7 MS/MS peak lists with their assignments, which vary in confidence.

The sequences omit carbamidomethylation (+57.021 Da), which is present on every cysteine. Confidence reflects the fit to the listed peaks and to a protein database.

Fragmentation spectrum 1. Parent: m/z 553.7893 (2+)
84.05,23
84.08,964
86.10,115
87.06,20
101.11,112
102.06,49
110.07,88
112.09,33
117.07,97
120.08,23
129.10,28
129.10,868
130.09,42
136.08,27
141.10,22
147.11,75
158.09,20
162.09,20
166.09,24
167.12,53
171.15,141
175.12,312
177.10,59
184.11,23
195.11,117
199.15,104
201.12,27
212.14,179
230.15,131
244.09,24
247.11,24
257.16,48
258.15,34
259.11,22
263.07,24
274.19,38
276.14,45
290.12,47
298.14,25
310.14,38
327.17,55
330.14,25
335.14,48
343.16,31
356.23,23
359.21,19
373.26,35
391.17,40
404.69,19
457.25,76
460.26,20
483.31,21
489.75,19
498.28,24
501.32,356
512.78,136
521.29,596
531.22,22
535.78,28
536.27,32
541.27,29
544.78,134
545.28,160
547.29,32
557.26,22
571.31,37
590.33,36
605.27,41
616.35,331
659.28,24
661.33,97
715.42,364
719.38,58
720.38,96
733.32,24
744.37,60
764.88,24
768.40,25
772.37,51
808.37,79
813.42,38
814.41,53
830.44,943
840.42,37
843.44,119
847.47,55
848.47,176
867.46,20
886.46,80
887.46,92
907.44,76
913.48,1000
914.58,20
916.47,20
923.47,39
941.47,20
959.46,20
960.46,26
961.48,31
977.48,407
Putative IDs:
1) KM[+15.9949]DVDQVVR via the M+1 peak: 99%
Modifications: oxidation on M2
What each peak is:
m/z 913.48: y8-CH4SO
m/z 84.08: K-NH3 immonium
m/z 830.44: y7
m/z 521.29: precursor-CH4SO²⁺
m/z 977.48: y8
m/z 715.42: y6
m/z 501.32: y4
m/z 616.35: y5
m/z 175.12: y1
m/z 212.14: b2-CH4SO
m/z 545.28: precursor-NH3²⁺ M+1
m/z 544.78: precursor-NH3²⁺
m/z 101.11: a1
m/z 327.17: b3-CH4SO
m/z 814.41: y7-NH3 M+1
m/z 257.16: y2-NH3
m/z 276.14: b2
m/z 605.27: b5
m/z 391.17: b3
m/z 274.19: y2
m/z 813.42: y7-NH3
m/z 373.26: y3
m/z 112.09: R-NH3 immonium
m/z 961.48: y8-NH3 M+1
m/z 343.16: int. VDQ
m/z 541.27: b5-CH4SO
m/z 960.46: y8-NH3
m/z 768.40: b7-CH4SO
m/z 733.32: b6
m/z 356.23: y3-NH3
m/z 84.05: Q-NH3 immonium
m/z 259.11: b2-NH3
m/z 483.31: y4-H2O
m/z 158.09: y1-NH3
m/z 867.46: b8-CH4SO

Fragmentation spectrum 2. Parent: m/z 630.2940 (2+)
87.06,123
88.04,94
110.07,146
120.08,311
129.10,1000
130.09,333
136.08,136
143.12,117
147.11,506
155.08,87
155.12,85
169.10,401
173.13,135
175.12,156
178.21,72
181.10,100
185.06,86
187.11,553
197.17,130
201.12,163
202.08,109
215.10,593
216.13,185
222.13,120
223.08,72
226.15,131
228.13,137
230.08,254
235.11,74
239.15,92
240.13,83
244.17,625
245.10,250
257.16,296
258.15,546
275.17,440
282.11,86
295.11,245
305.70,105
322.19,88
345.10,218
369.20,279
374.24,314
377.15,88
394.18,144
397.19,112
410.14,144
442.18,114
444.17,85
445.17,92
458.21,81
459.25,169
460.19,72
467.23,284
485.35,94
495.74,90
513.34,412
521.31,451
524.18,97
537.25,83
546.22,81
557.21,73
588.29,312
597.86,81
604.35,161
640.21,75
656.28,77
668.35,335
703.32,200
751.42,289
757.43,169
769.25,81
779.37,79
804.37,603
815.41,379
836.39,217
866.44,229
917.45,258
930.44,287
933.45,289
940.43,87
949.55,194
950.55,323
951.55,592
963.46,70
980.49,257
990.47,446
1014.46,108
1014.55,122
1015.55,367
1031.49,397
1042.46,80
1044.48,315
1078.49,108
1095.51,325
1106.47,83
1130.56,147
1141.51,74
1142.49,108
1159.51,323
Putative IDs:
1) VDNDFM[+15.9949]FVQK via the M+1 peak: 99%
Modifications: oxidation on M6
What each peak is:
m/z 129.10: y1-H2O
m/z 215.10: b2
m/z 187.11: a2
m/z 258.15: y2-NH3
m/z 147.11: y1
m/z 521.31: y4
m/z 275.17: y2
m/z 815.41: y6
m/z 668.35: y5
m/z 130.09: y1-NH3
m/z 1095.51: y9-CH4SO
m/z 1159.51: y9
m/z 1044.48: y8
m/z 374.24: y3
m/z 120.08: F immonium
m/z 257.16: y2-H2O
m/z 751.42: y6-CH4SO
m/z 930.44: y7
m/z 980.49: y8-CH4SO
m/z 866.44: y7-CH4SO
m/z 345.10: int. DND
m/z 604.35: y5-CH4SO
m/z 410.14: int. DFM[+15.9949]
m/z 394.18: int. M[+15.9949]FV
m/z 87.06: N immonium
m/z 442.18: int. FM[+15.9949]F
m/z 1142.49: y9-NH3
m/z 524.18: int. NDFM[+15.9949]
m/z 88.04: D immonium
m/z 377.15: int. NDF
m/z 444.17: b4
m/z 1141.51: y9-H2O
m/z 557.21: int. DFM[+15.9949]F

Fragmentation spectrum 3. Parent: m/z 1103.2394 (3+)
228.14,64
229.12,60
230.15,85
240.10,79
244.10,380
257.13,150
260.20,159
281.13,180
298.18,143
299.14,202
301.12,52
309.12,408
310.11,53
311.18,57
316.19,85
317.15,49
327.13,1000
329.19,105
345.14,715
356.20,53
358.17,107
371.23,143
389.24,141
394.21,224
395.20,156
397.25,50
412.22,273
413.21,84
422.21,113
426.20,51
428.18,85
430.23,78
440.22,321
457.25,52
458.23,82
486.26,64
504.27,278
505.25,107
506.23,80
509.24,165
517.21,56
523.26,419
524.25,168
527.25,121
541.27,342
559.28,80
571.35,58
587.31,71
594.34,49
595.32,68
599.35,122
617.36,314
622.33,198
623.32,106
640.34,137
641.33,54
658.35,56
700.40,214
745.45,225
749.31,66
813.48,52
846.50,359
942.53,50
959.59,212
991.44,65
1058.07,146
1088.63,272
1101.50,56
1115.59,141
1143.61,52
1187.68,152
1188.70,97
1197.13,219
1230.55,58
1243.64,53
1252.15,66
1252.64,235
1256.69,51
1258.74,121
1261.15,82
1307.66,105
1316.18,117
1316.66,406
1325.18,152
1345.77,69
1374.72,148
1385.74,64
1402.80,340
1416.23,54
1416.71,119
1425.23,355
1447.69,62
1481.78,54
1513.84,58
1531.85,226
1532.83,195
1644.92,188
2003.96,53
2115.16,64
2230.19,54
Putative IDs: unassigned

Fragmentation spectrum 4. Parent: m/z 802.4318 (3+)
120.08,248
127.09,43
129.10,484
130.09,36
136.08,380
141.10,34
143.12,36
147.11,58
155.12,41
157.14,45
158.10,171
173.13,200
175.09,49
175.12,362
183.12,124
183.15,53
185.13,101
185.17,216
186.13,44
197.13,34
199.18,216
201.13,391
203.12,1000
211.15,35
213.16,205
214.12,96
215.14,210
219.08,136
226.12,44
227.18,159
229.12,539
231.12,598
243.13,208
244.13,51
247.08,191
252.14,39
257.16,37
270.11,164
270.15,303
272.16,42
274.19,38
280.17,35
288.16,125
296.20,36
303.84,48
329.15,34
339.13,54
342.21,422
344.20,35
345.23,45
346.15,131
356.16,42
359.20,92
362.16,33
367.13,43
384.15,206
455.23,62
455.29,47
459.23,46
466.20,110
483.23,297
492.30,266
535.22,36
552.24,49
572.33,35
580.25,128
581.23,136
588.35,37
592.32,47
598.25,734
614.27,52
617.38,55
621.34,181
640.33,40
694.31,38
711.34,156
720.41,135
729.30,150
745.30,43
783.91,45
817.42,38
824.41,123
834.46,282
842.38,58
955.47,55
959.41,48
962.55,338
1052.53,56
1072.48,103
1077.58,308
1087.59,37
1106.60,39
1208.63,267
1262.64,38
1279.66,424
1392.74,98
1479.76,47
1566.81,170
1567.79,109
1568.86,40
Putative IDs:
1) [+42.0106]-DIIVELISSIAMDKNVEFAVR via the M+1 peak: 99%
Modifications: acetylation on the N-terminus
What each peak is:
m/z 1279.66: y11
m/z 342.21: int. IVE
m/z 175.12: y1
m/z 962.55: y8
m/z 1077.58: y9
m/z 270.15: int. ISS-H2O
m/z 834.46: y7
m/z 1208.63: y10
m/z 492.30: y4
m/z 120.08: F immonium
m/z 243.13: a2
m/z 621.34: y5
m/z 1566.81: y14
m/z 720.41: y6
m/z 288.16: int. ISS
m/z 1567.79: y14 M+1
m/z 1392.74: y12
m/z 359.20: int. SSIA
m/z 1479.76: y13
m/z 455.29: int. IIVE
m/z 345.23: y3
m/z 783.91: y14²⁺
m/z 272.16: int. SIA
m/z 640.33: y11²⁺
m/z 1106.60: b20-H2O²⁺
m/z 1262.64: y11-NH3
m/z 274.19: y2
m/z 817.42: y7-NH3
m/z 257.16: y2-NH3

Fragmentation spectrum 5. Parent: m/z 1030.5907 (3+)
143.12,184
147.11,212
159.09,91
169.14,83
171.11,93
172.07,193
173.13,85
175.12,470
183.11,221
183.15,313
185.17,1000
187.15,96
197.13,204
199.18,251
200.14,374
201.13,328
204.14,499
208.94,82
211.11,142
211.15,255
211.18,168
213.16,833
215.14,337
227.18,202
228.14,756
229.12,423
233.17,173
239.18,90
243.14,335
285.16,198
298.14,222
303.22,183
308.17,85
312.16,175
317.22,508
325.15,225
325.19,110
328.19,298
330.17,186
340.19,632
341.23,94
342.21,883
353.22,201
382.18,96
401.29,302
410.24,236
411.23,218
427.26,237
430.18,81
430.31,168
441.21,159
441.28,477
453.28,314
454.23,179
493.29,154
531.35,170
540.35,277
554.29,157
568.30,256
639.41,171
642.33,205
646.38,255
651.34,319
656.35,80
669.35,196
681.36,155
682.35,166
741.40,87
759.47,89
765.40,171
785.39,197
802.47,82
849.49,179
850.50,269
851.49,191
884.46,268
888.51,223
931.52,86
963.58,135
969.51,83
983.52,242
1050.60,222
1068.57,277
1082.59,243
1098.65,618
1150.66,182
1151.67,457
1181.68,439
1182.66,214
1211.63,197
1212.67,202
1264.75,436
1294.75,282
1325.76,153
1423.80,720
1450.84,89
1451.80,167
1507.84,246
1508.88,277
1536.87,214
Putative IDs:
1) IVEVVVYEHLLEIINLNPLEIDTILGK via the M+1 peak: 45%
2) IVEVVVYEHLLEIIN[+0.9840]LNPLEIDTILGK: 45%
What each peak is for the first candidate:
m/z 185.17: a2
m/z 342.21: b3
m/z 213.16: b2
m/z 1423.80: b12
m/z 340.19: int. PLE
m/z 1098.65: y10
m/z 317.22: y3
m/z 204.14: y2
m/z 441.28: b4
m/z 1181.68: b10
m/z 453.28: int. PLEI
m/z 328.19: int. VEV
m/z 1294.75: b11
m/z 540.35: b5
m/z 1068.57: b9
m/z 1508.88: a13
m/z 568.30: int. PLEID
m/z 646.38: y6
m/z 427.26: int. VEVV
m/z 888.51: y8
m/z 1536.87: b13
m/z 147.11: y1
m/z 669.35: int. PLEIDT
m/z 330.17: int. IDT
m/z 454.23: int. NPLE
m/z 312.16: int. IDT-H2O
m/z 639.41: b6
m/z 531.35: y5
m/z 430.31: y4
m/z 493.29: int. EHLL
m/z 1325.76: y12
m/z 325.19: int. LNP
m/z 341.23: int. IIN
m/z 759.47: y7
m/z 931.52: b8
m/z 802.47: b7
m/z 430.18: int. YEH

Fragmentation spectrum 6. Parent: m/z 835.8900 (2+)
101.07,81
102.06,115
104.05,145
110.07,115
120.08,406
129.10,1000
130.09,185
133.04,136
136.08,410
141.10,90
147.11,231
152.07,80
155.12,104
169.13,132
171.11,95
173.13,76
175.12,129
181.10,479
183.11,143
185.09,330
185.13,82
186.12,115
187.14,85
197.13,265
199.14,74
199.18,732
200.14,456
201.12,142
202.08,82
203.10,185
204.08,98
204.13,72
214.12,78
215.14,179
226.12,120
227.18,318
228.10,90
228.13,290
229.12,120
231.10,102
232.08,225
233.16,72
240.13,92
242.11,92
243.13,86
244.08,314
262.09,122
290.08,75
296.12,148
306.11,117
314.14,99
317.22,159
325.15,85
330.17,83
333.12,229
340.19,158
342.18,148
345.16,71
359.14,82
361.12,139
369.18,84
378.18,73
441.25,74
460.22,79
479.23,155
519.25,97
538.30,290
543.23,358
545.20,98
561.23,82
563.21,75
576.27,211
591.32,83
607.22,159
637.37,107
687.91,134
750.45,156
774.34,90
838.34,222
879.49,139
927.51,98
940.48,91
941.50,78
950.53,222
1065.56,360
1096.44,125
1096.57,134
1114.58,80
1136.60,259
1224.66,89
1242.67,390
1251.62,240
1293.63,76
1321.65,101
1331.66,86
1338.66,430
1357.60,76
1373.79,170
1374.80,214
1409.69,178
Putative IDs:
1) [+42.0106]-SMASDADAELVSYIR via the M+1 peak: 99%
Modifications: acetylation on the N-terminus
What each peak is:
m/z 1338.66: y12
m/z 136.08: Y immonium
m/z 1065.56: y9
m/z 538.30: y4
m/z 1136.60: y10
m/z 1251.62: y11
m/z 950.53: y8
m/z 1409.69: y13
m/z 750.45: y6
m/z 104.05: M immonium
m/z 879.49: y7
m/z 175.12: y1
m/z 102.06: a1
m/z 637.37: y5

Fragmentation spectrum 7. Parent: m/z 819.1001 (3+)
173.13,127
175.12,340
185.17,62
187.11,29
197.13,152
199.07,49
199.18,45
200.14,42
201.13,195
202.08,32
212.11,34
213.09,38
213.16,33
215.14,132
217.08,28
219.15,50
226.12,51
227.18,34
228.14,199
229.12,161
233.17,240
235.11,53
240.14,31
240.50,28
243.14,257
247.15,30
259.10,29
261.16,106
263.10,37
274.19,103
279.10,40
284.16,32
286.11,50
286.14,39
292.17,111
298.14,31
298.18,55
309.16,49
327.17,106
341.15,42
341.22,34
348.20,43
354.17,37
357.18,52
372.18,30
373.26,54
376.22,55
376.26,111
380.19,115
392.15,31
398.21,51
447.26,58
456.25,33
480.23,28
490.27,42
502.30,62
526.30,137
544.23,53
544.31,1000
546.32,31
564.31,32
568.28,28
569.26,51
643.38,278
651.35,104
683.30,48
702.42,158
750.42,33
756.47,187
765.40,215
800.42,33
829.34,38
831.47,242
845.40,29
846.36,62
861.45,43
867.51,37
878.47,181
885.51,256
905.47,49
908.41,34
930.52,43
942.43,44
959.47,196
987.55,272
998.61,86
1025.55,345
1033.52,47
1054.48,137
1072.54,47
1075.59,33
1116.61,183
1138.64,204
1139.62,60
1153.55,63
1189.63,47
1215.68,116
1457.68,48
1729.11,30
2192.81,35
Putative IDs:
1) FISN[+0.9840]SPVFTFVVEGVESIEVVR: 70%
2) FISNSPVFTFVVEGVESIEVVR via the M+1 peak: 25%
What each peak is for the first candidate:
m/z 175.12: y1
m/z 987.55: y9
m/z 243.14: y4-NH3²⁺
m/z 831.47: y7
m/z 233.17: a2
m/z 1116.61: y10
m/z 702.42: y6
m/z 1215.68: y11
m/z 261.16: b2
m/z 274.19: y2
m/z 502.30: y4
m/z 447.26: int. TFVV
m/z 373.26: y3
m/z 348.20: b3
m/z 930.52: y8
m/z 286.14: int. VEG
m/z 284.16: int. SPV

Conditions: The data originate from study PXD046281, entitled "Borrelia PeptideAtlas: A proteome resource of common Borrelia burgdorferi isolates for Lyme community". The sample was taken from Borreliella burgdorferi.